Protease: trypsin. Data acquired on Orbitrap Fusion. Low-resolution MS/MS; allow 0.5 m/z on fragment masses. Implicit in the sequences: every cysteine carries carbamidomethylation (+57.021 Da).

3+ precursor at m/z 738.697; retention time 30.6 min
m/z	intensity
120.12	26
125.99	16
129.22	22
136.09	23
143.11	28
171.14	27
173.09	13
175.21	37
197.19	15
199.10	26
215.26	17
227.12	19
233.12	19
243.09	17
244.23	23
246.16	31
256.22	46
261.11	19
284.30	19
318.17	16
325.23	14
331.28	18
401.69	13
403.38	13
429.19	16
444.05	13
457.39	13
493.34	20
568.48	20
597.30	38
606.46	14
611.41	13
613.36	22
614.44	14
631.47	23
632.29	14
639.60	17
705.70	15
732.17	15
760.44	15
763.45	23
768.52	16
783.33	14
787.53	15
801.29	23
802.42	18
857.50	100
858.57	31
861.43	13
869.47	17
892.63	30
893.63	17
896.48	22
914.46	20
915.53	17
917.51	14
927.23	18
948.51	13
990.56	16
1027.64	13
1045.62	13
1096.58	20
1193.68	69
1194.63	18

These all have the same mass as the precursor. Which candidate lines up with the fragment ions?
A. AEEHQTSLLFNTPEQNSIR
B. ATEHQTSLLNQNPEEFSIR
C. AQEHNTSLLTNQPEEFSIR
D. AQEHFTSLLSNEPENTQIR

D

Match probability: 0.99
Fragment matches: imm. F (120.12); y(1)+ (175.21); b(5)+ (613.36); y(5)+ (631.47); y(6)+ (760.44); b(7)-H2O+ or b(14)-H2O++ (783.33); b(7)+ or y(14)++ (801.29); y(7)+ (857.50); y(7)+ isotope (858.57); b(8)-H2O+ (896.48); b(8)+ (914.46); b(9)+ (1027.64); b(10)-H2O+ (1096.58)